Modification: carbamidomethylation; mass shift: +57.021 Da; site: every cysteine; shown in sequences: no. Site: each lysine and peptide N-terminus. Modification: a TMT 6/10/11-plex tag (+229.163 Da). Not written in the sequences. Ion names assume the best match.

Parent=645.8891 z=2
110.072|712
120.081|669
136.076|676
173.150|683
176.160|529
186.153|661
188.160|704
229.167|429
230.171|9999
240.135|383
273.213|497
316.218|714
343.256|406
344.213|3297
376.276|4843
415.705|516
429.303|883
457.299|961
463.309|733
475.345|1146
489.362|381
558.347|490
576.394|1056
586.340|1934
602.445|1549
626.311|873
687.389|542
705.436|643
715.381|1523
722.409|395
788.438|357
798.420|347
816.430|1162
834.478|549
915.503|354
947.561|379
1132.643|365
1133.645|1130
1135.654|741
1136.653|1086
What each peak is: 376.276 [y1], 475.345 [y2], 576.394 [y3], 705.436 [y4], 834.478 [y5], 947.561 [y6], 344.213 [b1], 457.299 [b2], 586.340 [b3], 715.381 [b4], 816.430 [b5], 915.503 [b6], 798.420 [b5-18], 316.218 [a1], 429.303 [a2], 558.347 [a3], 687.389 [a4], 788.438 [a5], 230.171 [intact tag]
Possible peptides:
  NLEQ[+0.9840]TVK (prob. 99%)
Modified residues: deamidation on Q4
Error: +3.1 ppm
Explained intensity: 69%
Bonds covered: 6 of 6
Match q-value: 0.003
Observed mass: 1289.764 Da

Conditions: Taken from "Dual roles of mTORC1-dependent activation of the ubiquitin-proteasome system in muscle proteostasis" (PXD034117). The sample was obtained from Mus musculus. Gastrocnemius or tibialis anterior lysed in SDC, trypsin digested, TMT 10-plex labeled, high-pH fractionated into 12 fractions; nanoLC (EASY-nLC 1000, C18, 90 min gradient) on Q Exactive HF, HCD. Sample conditions: material: skeletal muscle. Cleaved with trypsin. MS used: Q Exactive HF.